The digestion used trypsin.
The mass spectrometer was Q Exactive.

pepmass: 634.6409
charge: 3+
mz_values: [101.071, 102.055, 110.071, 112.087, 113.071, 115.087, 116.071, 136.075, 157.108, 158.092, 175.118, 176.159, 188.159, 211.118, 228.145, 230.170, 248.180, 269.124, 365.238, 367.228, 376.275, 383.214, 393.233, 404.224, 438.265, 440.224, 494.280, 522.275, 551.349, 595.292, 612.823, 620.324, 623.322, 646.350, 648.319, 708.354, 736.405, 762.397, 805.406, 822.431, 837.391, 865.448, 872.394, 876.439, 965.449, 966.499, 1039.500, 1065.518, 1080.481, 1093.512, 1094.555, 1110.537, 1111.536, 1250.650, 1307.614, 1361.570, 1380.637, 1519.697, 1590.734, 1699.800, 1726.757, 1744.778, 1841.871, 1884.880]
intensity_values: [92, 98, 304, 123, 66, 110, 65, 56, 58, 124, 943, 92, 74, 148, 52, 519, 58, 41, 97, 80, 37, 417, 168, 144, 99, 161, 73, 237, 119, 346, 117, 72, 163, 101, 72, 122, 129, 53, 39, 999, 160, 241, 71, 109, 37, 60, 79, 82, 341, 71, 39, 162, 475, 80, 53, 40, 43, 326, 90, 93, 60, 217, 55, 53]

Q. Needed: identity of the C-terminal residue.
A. R = arginine.

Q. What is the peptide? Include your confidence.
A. [TMT6plex]-YEWEQDARPDAHR [99%]

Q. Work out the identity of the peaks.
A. 101.071 -> Imm-Q, 102.055 -> Imm-E, 110.071 -> Imm-H, 112.087 -> Imm-R-17, 136.075 -> Imm-Y, 157.108 -> y1-18, 158.092 -> y1-17, 175.118 -> y1, 228.145 -> AR internal, 230.170 -> cleaved tag, 365.238 -> a1, 383.214 -> y3, 393.233 -> b1, 440.224 -> DARP internal, 494.280 -> a2, 522.275 -> b2, 595.292 -> y5, 708.354 -> b3, 805.406 -> y7-17, 822.431 -> y7, 837.391 -> b4, 965.449 -> b5, 1065.518 -> y9, 1080.481 -> b6, 1307.614 -> b8, 1380.637 -> y11, 1519.697 -> b10, 1590.734 -> b11

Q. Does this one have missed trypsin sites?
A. No site was missed.

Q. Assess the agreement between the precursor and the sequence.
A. From the calculated m/z, 634.6412, an error of -0.5 ppm follows.